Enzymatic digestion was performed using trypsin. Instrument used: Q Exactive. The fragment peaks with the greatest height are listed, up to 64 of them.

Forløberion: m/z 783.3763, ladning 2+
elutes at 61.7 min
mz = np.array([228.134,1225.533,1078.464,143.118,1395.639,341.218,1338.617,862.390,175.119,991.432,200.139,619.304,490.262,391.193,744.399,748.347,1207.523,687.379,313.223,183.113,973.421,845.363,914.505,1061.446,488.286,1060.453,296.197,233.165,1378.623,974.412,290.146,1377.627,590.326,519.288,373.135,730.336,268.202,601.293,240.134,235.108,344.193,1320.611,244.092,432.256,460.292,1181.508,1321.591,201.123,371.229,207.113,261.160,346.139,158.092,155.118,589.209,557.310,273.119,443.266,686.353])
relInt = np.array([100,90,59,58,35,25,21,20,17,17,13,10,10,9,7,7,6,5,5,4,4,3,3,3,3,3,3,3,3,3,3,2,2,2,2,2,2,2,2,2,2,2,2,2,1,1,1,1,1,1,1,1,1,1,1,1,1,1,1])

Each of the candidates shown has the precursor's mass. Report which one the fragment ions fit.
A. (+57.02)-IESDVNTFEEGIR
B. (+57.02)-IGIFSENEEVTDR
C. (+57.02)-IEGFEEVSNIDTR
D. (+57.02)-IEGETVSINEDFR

(+57.02)-IGIFSENEEVTDR, candidate B. Matching the b and y ions to the spectrum gives 3 for A, 15 for B, 3 for C and 2 for D.

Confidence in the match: high
What each peak is: 228.13 is b2, 1225.53 is y10, 1078.46 is y9, 143.12 is a1, 1395.64 is y12, 341.22 is b3, 1338.62 is y11, 862.39 is y7, 175.12 is y1, 991.43 is y8, 200.14 is a2, 619.30 is y5, 490.26 is y4, 391.19 is y3, 748.35 is y6, 1207.52 is y10-H2O, 313.22 is a3, 183.11 is VT-H2O internal, 973.42 is y8-H2O, 845.36 is y7-NH3, 1061.45 is y9-NH3, 488.29 is b4, 1060.45 is y9-H2O, 233.17 is IF-CO internal, 1378.62 is y12-NH3, 974.41 is y8-NH3, 290.15 is y2, 1377.63 is y12-H2O, 373.14 is ENE internal, 730.34 is y6-H2O, 601.29 is y5-H2O, 235.11 is FS internal, 1320.61 is y11-H2O, 244.09 is EN internal, 460.29 is a4, 1321.59 is y11-NH3, 201.12 is VT internal, 207.11 is FS-CO internal, 261.16 is IF internal, 158.09 is y1-NH3, 557.31 is b5-H2O, 273.12 is y2-NH3, 686.35 is b6-H2O